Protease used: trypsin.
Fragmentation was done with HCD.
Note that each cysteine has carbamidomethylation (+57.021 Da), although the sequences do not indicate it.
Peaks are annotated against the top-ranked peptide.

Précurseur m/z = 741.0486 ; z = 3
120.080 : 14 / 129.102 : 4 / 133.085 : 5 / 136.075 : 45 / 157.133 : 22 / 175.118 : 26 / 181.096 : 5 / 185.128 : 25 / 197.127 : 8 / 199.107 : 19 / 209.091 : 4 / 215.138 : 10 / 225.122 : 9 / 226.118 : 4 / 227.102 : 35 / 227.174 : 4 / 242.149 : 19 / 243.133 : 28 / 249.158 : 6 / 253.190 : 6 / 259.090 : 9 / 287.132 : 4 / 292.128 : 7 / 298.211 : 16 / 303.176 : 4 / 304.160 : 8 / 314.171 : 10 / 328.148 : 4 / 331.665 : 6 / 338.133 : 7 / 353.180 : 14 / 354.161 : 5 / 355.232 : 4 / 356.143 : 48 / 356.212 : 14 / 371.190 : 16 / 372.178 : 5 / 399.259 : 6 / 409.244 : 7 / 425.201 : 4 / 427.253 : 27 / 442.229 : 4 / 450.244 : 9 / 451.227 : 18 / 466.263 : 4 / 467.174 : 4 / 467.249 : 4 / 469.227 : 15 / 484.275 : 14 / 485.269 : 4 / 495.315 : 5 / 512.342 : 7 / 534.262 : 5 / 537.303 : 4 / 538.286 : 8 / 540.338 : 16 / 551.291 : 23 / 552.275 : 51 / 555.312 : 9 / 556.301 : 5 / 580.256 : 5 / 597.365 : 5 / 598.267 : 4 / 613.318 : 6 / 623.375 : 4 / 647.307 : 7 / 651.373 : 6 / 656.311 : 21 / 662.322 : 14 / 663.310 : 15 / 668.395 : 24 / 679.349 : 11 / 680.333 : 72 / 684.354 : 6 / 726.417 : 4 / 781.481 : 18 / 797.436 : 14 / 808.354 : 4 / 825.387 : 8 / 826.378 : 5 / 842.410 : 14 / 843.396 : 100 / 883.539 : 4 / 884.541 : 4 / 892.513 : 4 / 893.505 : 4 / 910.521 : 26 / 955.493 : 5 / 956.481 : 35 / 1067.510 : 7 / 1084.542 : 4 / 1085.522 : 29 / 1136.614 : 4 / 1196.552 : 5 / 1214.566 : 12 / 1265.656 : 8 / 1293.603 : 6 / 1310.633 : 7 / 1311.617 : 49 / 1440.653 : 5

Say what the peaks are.
y1 175.118
y2 304.160
y3 451.227
y3²⁺ 226.118
y4 552.275
y5 680.333
y6 843.396
y7 956.481
y8 1085.522
y9 1214.566
y10 1311.617
y10²⁺ 656.311
y11 1440.653
b2 185.128
b3 298.211
b4 427.253
b5 540.338
b6 668.395
b7 781.481
b8 910.521
b10 1136.614
b11 1265.656
y2-NH3 287.132
y4-H2O 534.262
y5-H2O 662.322
y5-NH3 663.310
y5-H2O²⁺ 331.665
y6-H2O 825.387
y8-H2O 1067.510
y9-H2O 1196.552
y10-H2O 1293.603
y10-H2O²⁺ 647.307
b4-H2O 409.244
b6-NH3 651.373
b8-H2O 892.513
a2 157.133
a4 399.259
a5 512.342
int EP-CO 199.107
int EP-H2O 209.091
int LE-CO 215.138
int LE-H2O 225.122
int EP 227.102
int LL 227.174
int LQ 242.149
int LE 243.133
int EE 259.090
int YQ 292.128
int EPE-H2O 338.133
int ELQ-H2O 353.180
int LQL 355.232
int EPE 356.143
int ELQ 371.190
int EEL 372.178
int LEPE 469.227
int LELQ 484.275
F immonium 120.080
Y immonium 136.075

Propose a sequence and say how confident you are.
ALLELQLEPEELYQTFQ[Deamidated]R 98%

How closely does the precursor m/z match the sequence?
We calculate m/z 741.0511, so the error is -3.3 ppm.

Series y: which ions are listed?
y1, y2, y3, y4, y5, y6, y7, y8, y9, y10 and y11.

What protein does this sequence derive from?
Elongation factor 2 (EEF2, P13639), residues 163 to 180.